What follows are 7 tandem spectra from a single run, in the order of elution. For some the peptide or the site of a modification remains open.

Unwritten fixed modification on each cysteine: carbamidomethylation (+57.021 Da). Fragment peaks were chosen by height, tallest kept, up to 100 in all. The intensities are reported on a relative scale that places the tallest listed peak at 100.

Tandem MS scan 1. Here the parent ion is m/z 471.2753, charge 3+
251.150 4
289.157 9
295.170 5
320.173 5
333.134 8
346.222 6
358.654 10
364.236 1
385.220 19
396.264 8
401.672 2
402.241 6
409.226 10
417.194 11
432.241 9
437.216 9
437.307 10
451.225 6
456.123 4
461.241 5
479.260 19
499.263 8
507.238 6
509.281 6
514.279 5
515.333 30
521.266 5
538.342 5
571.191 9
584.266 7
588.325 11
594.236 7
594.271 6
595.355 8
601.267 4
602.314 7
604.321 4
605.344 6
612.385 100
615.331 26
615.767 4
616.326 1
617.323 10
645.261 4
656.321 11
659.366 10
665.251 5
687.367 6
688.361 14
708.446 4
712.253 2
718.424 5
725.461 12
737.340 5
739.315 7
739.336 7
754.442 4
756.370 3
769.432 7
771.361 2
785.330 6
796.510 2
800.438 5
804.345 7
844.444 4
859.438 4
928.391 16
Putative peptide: HIIDHALPLLNR
Confidence: very strong, 99%
Next best: none found
Precursor mass error: -3.9 ppm; Bonds covered: 9 of 11; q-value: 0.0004; Measured neutral mass: 1410.804 Da
Matched peaks:
mz,ion
251.150,b2
289.157,y2
346.222,b3-18
364.236,b3
385.220,y3-17
402.241,y3
437.216,int. IDHA
461.241,b4-18
479.260,b4
515.333,y4
588.325,a5
595.355,y5-17
612.385,y5
616.326,b5
659.366,a6
687.367,b6
708.446,y6-17
725.461,y6
796.510,y7
800.438,b7

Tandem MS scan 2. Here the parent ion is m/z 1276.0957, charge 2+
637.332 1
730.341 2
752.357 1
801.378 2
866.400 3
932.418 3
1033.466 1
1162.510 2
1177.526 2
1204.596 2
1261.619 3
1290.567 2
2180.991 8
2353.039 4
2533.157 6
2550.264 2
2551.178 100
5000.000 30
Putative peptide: VTGDPFDSNTKQGPQINESQFNK
Confidence: weak, 60%
Next best: none found
Measured neutral mass: 2550.177 Da
Matched peaks:
mz,ion
752.357,y6
866.400,y7
1204.596,y10
1261.619,y11

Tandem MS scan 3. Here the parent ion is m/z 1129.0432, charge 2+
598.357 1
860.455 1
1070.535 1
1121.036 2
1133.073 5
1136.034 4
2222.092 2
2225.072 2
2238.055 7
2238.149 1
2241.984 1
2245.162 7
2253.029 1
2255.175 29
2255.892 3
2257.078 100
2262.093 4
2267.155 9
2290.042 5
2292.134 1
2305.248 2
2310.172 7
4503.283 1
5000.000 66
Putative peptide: DKLGLAFDIYDMNSNGQIDK
Confidence: weak, 60%
Next best: none found
Measured neutral mass: 2256.072 Da
Matched peaks:
mz,ion
598.357,b6
860.455,b8
2257.078,precursor

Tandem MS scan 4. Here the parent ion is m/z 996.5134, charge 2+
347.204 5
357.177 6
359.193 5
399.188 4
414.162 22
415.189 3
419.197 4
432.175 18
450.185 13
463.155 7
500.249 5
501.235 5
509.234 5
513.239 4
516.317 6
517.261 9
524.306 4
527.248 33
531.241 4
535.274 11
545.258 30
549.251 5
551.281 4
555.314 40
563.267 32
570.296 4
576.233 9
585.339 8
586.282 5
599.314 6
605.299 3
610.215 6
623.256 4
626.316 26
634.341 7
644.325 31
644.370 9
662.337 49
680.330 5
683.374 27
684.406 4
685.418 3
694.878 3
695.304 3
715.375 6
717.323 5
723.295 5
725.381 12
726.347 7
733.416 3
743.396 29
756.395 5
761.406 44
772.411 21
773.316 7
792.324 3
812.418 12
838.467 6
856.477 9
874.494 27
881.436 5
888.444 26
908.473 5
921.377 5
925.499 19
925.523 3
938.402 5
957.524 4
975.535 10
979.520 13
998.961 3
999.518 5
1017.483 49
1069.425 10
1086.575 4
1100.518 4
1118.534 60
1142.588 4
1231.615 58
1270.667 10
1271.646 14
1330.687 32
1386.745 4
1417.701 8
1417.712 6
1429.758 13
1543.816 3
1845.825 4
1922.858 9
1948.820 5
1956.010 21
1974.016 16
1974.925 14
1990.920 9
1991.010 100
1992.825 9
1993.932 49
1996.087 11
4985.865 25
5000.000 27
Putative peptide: SSSSTIVVLTDEEQDILR
Confidence: weak, 60%
Next best: SSSSTIVVLTEDEQDILR [very weak, 30%]
Measured neutral mass: 1991.012 Da
Matched peaks (best match):
mz,ion
357.177,int. QDI
432.175,b5-18
450.185,b5
516.317,y4
535.274,a6
545.258,b6-18
563.267,b6
634.341,a7
644.325,b7-18
644.370,y5
662.337,b7
715.375,y12^2+
743.396,b8-18
756.395,y6-17
761.406,b8
856.477,b9-18
874.494,b9
957.524,b10-18
975.535,b10
1017.483,y8
1100.518,y9-18
1118.534,y9
1231.615,y10
1330.687,y11
1429.758,y12

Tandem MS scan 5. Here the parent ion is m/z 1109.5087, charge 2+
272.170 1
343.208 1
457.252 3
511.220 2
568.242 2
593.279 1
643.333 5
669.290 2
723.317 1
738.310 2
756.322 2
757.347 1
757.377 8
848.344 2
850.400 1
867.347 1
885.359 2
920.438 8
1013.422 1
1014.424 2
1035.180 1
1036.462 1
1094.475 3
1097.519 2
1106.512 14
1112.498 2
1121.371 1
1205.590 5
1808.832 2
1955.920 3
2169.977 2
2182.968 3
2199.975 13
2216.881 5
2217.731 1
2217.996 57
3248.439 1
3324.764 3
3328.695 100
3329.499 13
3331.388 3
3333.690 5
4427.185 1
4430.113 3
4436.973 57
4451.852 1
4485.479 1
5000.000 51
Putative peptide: FDFTGTSEQVWYNWNAPR
Confidence: very strong, 99%
Next best: none found
Precursor mass error: +5.1 ppm; Bonds covered: 15 of 17; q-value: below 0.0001; Measured neutral mass: 2217.003 Da
Matched peaks:
mz,ion
272.170,y2
343.208,y3
457.252,y4
511.220,b4
568.242,b5
643.333,y5
669.290,b6
738.310,b7-18
756.322,b7
757.377,y6
867.347,b8-18
885.359,b8
920.438,y7
1013.422,b9
1094.475,b10-18
1106.512,y8
1112.498,b10
1205.590,y9
1808.832,y15
1955.920,y16
2217.996,precursor

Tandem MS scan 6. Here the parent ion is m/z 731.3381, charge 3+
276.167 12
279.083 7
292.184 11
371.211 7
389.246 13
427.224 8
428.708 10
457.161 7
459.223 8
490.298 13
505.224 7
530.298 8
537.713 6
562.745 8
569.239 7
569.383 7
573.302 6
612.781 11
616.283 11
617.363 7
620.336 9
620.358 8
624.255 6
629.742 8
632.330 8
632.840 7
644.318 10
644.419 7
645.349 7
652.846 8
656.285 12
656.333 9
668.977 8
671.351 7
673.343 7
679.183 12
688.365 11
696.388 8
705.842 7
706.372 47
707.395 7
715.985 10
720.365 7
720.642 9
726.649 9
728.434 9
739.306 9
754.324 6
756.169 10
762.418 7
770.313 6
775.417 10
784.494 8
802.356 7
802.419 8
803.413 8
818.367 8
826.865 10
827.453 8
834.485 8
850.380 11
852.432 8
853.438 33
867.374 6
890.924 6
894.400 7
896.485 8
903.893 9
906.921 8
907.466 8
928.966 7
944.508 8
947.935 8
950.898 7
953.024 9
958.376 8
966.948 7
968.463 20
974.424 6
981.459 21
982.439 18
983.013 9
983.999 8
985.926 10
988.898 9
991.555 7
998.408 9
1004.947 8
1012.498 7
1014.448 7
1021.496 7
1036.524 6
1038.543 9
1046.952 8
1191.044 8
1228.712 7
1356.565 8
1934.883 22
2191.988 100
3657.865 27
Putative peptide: IEIESFFDNEDFSETLTR
Confidence: strong, 90%
Next best: none found
Precursor mass error: -1.5 ppm; Bonds covered: 7 of 17; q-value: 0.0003; Measured neutral mass: 2190.992 Da
Matched peaks:
mz,ion
276.167,y2
389.246,y3
427.224,y7^2+
490.298,y4
688.365,y6-18
706.372,y6
802.356,y13-17^2+
853.438,y7
968.463,y8
981.459,b8
2191.988,precursor

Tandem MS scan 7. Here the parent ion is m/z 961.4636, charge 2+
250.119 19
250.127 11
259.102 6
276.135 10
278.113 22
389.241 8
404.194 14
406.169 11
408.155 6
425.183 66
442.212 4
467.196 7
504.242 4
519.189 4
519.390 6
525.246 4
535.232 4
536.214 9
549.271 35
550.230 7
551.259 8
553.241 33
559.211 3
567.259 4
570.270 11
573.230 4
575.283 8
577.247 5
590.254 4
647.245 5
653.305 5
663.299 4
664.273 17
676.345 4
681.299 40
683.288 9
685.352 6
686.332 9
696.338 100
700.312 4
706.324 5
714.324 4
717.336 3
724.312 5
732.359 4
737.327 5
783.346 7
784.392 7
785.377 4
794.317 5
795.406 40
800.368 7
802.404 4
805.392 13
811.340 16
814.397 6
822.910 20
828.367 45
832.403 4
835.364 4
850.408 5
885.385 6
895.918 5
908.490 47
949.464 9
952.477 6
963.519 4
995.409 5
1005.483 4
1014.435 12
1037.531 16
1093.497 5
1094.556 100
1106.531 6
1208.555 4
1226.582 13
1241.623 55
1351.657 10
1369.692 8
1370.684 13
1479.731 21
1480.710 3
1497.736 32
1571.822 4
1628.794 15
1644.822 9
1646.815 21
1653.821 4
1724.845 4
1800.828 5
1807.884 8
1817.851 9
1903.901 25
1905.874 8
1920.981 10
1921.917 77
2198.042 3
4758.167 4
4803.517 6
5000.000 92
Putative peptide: NYFQQFGELVFCEIK
Confidence: very strong, 99%
Next best: none found
Precursor mass error: +2.4 ppm; Bonds covered: 12 of 14; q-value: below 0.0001; Measured neutral mass: 1920.913 Da
Matched peaks:
mz,ion
250.119,a2
276.135,int. FQ
278.113,b2
389.241,y3
404.194,int. FQQ
408.155,b3-17
425.183,b3
525.246,a4
535.232,b4-18
536.214,b4-17
549.271,y4
550.230,int. FCEI
551.259,int. FQQF
553.241,b4
567.259,int. YFQQ
653.305,a5
664.273,b5-17
676.345,y11-18^2+
681.299,b5
685.352,y11^2+
696.338,y5
795.406,y6
800.368,a6
811.340,b6-17
814.397,y13-17^2+
822.910,y13^2+
828.367,b6
885.385,b7
895.918,y14-17^2+
908.490,y7
1014.435,b8
1037.531,y8
1094.556,y9
1226.582,b10
1241.623,y10
1351.657,y11-18
1369.692,y11
1370.684,y11 iso1
1479.731,y12-18
1480.710,y12-17
1497.736,y12
1644.822,y13
1807.884,y14
1921.917,precursor

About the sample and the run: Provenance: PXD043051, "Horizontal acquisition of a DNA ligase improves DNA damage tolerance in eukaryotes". The sample analysed here came from Adineta vaga. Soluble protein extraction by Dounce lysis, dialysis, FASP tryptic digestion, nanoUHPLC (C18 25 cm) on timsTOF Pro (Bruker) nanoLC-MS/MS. Sample conditions: material: whole animal soluble protein extract. The proteins were cleaved with trypsin. Spectra were acquired on timsTOF Pro.